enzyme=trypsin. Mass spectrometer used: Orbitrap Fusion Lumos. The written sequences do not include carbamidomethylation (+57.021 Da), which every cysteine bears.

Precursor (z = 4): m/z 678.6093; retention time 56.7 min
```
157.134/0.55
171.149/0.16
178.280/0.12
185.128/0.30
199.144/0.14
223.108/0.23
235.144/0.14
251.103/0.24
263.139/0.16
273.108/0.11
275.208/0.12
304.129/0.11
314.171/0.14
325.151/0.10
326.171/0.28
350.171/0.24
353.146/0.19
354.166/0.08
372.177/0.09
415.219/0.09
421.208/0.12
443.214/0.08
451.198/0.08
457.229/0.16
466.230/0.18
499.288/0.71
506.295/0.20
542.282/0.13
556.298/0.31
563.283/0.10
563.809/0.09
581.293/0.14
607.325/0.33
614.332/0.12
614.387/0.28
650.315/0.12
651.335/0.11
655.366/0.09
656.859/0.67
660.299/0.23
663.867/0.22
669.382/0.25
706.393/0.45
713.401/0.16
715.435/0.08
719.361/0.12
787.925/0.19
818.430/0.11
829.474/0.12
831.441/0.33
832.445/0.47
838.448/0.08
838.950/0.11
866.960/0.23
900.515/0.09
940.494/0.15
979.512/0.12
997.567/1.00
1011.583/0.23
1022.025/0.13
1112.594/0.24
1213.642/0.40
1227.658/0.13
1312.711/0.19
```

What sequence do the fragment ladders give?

Precursor: m/z 678.6093; charge: 4+; neutral mass: 2710.408 Da.

Here is the y series, read from the C-terminus and starting from water plus a proton (19.018):
y2 275.208: +256.190 = perhaps K + K
y 614.387: +339.179 = an unresolved gap
y 715.435: +101.048 = T
y 829.474: +114.039 = N
y 900.515: +71.041 = A
y 997.567: +97.052 = P
y 1112.594: +115.027 = D
y 1213.642: +101.048 = T
y 1312.711: +99.069 = V
The last y ion falls 1398.70 short of MH+, which corresponds to an unresolved gap

Start at 1.007 (a proton) and follow the b series from the N-terminus:
b2 185.128: +184.121 = a gap that could be A + L/I
b3 314.171: +129.043 = E
b4 443.214: +129.043 = E
b5 556.298: +113.084 = L/I
b6 669.382: +113.084 = L/I
b7 832.445: +163.063 = Y
b8 979.512: +147.067 = F

Between the cleavages of b 979.512 and y 1312.711, by the precursor mass: 420.20 = an unresolved gap

Combined: (184.121 Da)EELLYF(420.20 Da)VTDPANT(339.179 Da)(256.190 Da). These steps give only the mass of each gap. L = Leu or Ile.

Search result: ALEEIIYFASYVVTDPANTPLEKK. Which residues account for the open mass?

AL accounts for the 184.121 gap (calc. 184.121).
ASYV accounts for the 420.20 gap (calc. 420.201).
PLE accounts for the 339.179 gap (calc. 339.179).
KK accounts for the 256.190 gap (calc. 256.190).
Its calculated mass is 2710.411 Da, and the precursor gives 2710.408.

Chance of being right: 0.99
Peaks accounted for: 157.134 is a2 | 171.149 is VV-CO internal | 185.128 is b2 | 199.144 is VV internal | 223.108 is SY-CO internal | 235.144 is YV-CO internal | 251.103 is SY internal | 263.139 is YV internal | 275.208 is y2 | 314.171 is b3 | 350.171 is SYV internal | 354.166 is LEE-H2O internal | 372.177 is LEE internal | 415.219 is a4 | 421.208 is ASYV internal | 443.214 is b4 | 499.288 is y9^2 | 556.298 is b5 | 607.325 is y11^2 | 614.387 is y5 | 656.859 is y12^2 | 669.382 is b6 | 706.393 is y13^2 | 715.435 is y6 | 787.925 is y14^2 | 829.474 is y7 | 831.441 is y15^2 | 832.445 is b7 | 866.960 is y16^2 | 900.515 is y8 | 940.494 is y17^2 | 979.512 is b8 | 997.567 is y9 | 1022.025 is y18^2 | 1112.594 is y10 | 1213.642 is y11 | 1312.711 is y12